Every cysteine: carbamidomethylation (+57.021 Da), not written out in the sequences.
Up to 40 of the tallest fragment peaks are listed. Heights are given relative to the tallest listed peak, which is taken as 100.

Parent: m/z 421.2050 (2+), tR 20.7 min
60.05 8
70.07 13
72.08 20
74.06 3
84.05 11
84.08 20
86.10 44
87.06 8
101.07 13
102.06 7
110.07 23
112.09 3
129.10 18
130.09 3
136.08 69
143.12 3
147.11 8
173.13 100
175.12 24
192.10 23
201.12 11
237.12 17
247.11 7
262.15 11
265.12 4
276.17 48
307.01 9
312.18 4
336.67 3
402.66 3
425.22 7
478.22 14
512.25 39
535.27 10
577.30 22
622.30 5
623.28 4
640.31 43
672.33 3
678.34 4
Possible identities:
1. YTVSDTR [almost certain]
Modifications: none; Theoretical neutral mass: 840.3977 Da; Mass error: -2.7 ppm; Matched intensity: 35%; Organism: Schistosoma mansoni; Measured neutral mass: 840.395 Da
Peak labels: 175.12 is y1 +R; 276.17 is y2 +T; 478.22 is y4 +SD; 577.30 is y5 +V; 678.34 is y6 +T; 265.12 is b2 +YT; 247.11 is b2-18; 237.12 is a2; 60.05 is immonium S; 72.08 is immonium V; 74.06 is immonium T; 112.09 is immonium R-17; 136.08 is immonium Y

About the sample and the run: The biological material was derived from Schistosoma mansoni. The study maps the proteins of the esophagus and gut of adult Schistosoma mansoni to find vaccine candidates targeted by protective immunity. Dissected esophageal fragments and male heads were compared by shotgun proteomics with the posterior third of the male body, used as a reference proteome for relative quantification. Experimental condition: material: esophageal fragment; time: adult, 45 days after mouse infection. The digesting enzyme was trypsin.